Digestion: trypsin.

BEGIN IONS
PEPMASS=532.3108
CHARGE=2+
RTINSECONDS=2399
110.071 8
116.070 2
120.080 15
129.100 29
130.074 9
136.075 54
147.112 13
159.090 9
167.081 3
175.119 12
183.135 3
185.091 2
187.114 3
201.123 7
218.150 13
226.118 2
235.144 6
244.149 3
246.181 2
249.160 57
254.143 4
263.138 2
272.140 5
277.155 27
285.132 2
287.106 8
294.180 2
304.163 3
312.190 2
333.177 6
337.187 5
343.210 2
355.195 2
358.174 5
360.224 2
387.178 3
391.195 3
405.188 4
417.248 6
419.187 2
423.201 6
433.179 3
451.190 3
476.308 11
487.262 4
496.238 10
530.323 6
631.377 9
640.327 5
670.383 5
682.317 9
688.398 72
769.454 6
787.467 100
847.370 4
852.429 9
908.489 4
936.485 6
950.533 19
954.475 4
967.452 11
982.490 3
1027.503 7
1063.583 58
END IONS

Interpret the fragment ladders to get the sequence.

Neutral mass 1062.607 Da (precursor m/z 532.3108, 2+).

From the C-terminus, the y series, with water plus one proton (19.018) as its origin:
y1 175.119: +156.101 = R
y2 304.163: +129.044 = E
y3 417.248: +113.085 = L/I
y4 530.323: +113.075 = L/I
y5 631.377: +101.054 = T
y6 688.398: +57.021 = G
y7 787.467: +99.069 = V
y8 950.533: +163.066 = Y
Remaining mass between the last y ion and MH+: 113.08 = L/I

The peptide matched here is LYVGTILER; its mass is calculated as 1062.607 Da. Telling L from I takes more than these masses.

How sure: 99%
Peaks accounted for:
| m/z | ion |
|---|---|
| 175.119 | y1+ +R |
| 304.163 | y2+ +E |
| 417.248 | y3+ +L |
| 530.323 | y4+ +I |
| 631.377 | y5+ +T |
| 688.398 | y6+ +G |
| 787.467 | y7+ +V |
| 950.533 | y8+ +Y |
| 277.155 | b2+ +LY |
| 670.383 | y6-H2O+ |
| 769.454 | y7-H2O+ |
| 249.160 | a2+ |
| 235.144 | internal YV-CO |
| 263.138 | internal YV |
| 136.075 | Imm-Y |